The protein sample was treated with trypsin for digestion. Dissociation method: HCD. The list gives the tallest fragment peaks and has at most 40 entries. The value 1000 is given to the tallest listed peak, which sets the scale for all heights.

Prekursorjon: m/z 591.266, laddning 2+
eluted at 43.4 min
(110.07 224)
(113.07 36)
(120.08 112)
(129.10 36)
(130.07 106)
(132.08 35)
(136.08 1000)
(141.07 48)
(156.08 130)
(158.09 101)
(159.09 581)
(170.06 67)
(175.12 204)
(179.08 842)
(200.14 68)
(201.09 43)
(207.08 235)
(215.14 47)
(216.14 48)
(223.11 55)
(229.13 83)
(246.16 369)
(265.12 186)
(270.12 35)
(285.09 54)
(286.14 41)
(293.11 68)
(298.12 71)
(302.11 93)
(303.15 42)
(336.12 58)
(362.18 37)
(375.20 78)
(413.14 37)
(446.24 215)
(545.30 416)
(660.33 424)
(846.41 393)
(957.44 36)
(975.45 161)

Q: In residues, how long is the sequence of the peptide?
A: Length: 9 residues.

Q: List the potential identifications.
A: (carb)-YEWDVAEAR
Posterior probability: 99%
Lower-ranked matches: nothing close

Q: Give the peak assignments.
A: 136.08 = imm(Y), 179.08 = a1, 159.09 = imm(W), 660.33 = y6, 545.30 = y5, 846.41 = y7, 246.16 = y2, 207.08 = b1, 446.24 = y4, 175.12 = y1, 975.45 = y8, 158.09 = y1-NH3, 302.11 = WD internal, 229.13 = y2-NH3, 375.20 = y3, 336.12 = b2, 201.09 = AE internal, 286.14 = DVA internal, 957.44 = y8-H2O

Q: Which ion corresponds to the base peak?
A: Ion imm(Y) is the peak at m/z 136.08: the immonium ion of tyrosine.

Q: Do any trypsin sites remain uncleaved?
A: There are none.